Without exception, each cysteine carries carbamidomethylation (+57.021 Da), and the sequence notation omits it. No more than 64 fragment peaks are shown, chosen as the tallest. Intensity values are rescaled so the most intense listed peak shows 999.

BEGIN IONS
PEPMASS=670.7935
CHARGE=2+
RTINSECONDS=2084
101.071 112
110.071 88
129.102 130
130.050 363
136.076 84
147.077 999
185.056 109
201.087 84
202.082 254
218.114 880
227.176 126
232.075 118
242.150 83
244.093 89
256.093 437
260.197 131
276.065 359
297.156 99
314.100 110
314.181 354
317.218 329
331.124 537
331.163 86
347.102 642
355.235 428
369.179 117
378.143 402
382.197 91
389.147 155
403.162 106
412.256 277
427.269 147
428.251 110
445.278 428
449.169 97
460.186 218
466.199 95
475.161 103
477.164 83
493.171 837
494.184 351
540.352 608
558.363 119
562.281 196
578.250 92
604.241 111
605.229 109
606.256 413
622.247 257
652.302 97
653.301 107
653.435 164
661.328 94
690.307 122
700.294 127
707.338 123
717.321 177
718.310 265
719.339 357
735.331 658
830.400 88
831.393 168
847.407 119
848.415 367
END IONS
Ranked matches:
  SNEYQLIDCAQ [near certain]
Mods: only the fixed ones | Chemical formula: C55H85N15O22S | Precursor mass error: +0.8 ppm | Matched intensity: 67% | Observed mass: 1339.572 Da
Assigned peaks: Q immonium at 101.07; y1-NH3 at 130.05; Y immonium at 136.08; y1 at 147.08; b2-NH3 at 185.06; y2-NH3 at 201.09; b2 at 202.08; y2 at 218.11; LI internal at 227.18; CA internal at 232.08; QL internal at 242.15; NE internal at 244.09; DC internal at 276.07; b3-NH3 at 314.10; b3 at 331.12; DCA internal at 347.10; QLI internal at 355.24; y3 at 378.14; IDC internal at 389.15; IDCA internal at 460.19; y4-H2O at 475.16; b4-NH3 at 477.16; y4 at 493.17; b4 at 494.18; b5-H2O at 604.24; y5 at 606.26; b5 at 622.25; a6 at 707.34; b6-H2O at 717.32; b6-NH3 at 718.31; y6 at 719.34; b6 at 735.33; b7-H2O at 830.40; b7-NH3 at 831.39; b7 at 848.42

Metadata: Recorded for this sample: run type: standard. For these spectra the fragmentation method was HCD. The sample consists of synthetic peptides.